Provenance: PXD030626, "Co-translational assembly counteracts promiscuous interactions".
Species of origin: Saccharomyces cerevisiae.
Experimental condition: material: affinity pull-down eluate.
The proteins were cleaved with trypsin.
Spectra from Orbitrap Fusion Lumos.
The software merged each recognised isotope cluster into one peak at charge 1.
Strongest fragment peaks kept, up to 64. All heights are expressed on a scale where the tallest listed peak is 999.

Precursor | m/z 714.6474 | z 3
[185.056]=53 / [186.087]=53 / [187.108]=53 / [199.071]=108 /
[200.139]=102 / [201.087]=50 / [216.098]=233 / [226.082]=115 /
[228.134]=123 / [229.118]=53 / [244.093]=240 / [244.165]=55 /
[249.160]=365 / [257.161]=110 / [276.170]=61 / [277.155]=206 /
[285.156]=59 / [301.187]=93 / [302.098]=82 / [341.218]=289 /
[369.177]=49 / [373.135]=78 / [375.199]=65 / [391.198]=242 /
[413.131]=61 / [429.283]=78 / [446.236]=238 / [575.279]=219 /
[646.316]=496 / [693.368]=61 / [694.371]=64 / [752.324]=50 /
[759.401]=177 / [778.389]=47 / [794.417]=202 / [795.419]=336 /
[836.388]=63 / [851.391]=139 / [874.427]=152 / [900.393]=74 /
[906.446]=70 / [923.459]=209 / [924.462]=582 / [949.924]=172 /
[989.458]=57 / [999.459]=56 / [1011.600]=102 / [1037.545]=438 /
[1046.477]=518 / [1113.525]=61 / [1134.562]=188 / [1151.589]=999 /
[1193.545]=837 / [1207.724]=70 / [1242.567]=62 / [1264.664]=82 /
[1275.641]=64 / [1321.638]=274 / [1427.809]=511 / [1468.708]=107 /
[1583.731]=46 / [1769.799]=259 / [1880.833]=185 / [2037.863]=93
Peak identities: 375.199 y3 +AER; 446.236 y4 +A; 575.279 y5 +E; 646.316 y6 +A; 759.401 y7 +I; 874.427 y8 +D; 989.458 y9 +D; 1046.477 y10 +G; 1193.545 y11 +F; 1321.638 y12 +K; 1468.708 y13 +F; 1583.731 y14 +D; 1769.799 y16 +GE; 949.924 y17++ +E; 244.093 b2 +NE; 373.135 b3 +E; 1880.833 y17-H2O; 226.082 b2-H2O; 413.131 b4-NH3; 216.098 a2; 302.098 internal GED; 391.198 internal DFK
Candidate: NEEGEDFKFGDDIAEAAER [high, 99%]
Theoretical neutral mass: 2140.9185 Da; Error: +0.9 ppm; Explained intensity: 42%; From protein: Asparagine--tRNA ligase, cytoplasmic (DED81, P38707); Protein positions: 413-431; Species: Saccharomyces cerevisiae